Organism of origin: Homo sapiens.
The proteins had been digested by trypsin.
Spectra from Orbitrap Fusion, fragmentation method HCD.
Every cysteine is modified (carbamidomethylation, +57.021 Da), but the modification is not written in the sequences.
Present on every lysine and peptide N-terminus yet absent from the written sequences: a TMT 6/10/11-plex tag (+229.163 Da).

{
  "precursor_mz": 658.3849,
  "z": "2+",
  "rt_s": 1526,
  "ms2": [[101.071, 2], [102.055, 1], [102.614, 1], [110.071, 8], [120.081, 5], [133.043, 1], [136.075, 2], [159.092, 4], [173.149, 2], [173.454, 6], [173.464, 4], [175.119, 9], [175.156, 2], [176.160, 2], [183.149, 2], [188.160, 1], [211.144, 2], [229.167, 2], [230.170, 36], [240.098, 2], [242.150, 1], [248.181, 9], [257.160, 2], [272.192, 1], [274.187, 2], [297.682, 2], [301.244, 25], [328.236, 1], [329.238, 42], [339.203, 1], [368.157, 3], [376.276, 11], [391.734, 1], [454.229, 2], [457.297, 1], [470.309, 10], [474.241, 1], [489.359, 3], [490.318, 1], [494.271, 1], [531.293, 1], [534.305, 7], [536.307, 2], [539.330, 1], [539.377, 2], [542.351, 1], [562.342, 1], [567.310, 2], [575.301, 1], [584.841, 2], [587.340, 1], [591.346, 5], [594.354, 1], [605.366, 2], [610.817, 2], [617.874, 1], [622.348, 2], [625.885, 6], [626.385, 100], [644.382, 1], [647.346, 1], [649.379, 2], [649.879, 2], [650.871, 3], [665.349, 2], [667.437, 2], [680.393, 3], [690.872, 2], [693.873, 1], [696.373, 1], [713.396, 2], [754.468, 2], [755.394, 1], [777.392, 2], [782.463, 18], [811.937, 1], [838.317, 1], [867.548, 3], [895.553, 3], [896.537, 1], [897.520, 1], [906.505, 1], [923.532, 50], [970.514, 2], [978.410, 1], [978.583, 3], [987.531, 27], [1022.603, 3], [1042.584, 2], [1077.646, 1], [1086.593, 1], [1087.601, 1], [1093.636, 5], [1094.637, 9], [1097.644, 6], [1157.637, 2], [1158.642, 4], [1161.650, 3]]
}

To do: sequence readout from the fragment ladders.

Neutral precursor mass: 1314.755 Da, from m/z 658.3849 at charge 2+.

y ions read from the C-terminal end; the starting point is water plus a proton (19.018):
y1 175.119: +156.101 = R
y2 274.187: +99.068 = V
y4 534.305: +260.118 = a mass that would fit L/I + M(+15.99), or P + Y
y6 777.392: +243.087 = a mass that would fit D + Q, or E + N, or G + W
y8 987.531: +210.139 = a mass that would fit L/I + P
Final y -> MH+: 328.23 = V with the terminal +229.16

Here is the b series, read from the N-terminus and starting from a proton (1.007):
b1 329.238: +328.231 = V with the terminal +229.16
b3 539.377: +210.139 = a mass that would fit L/I + P
b4 667.437: +128.060 = Q
b5 782.463: +115.026 = D
b6 895.553: +113.090 = L/I
b7 1042.584: +147.031 = M(+15.99)
Final b -> MH+ less water: 255.17 = a mass that would fit R + V

Partial sequence: V<gap 210.139>QDLM(+15.99)VR. L stands for leucine or isoleucine, which have the same mass.

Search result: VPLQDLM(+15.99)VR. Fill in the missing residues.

PL weighs 210.137, for the gap of 210.139.
Calculated mass 1314.753 Da; observed 1314.755 Da.

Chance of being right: 0.99
Fragment annotation: [(101.071, "Imm-Q"), (175.119, "y1"), (230.170, "intact tag"), (257.160, "y2-NH3"), (274.187, "y2"), (301.244, "a1"), (329.238, "b1"), (339.203, "int. PLQ"), (454.229, "int. PLQD"), (470.309, "y4-CH4SO"), (494.271, "y8^2"), (534.305, "y4"), (539.377, "b3"), (626.385, "p-CH4SO^2"), (649.379, "p-H2O^2"), (649.879, "p-NH3^2"), (667.437, "b4"), (713.396, "y6-CH4SO"), (754.468, "a5"), (777.392, "y6"), (782.463, "b5"), (867.548, "a6"), (895.553, "b6"), (923.532, "y8-CH4SO"), (970.514, "y8-NH3"), (978.583, "b7-CH4SO"), (987.531, "y8"), (1042.584, "b7"), (1077.646, "b8-CH4SO")]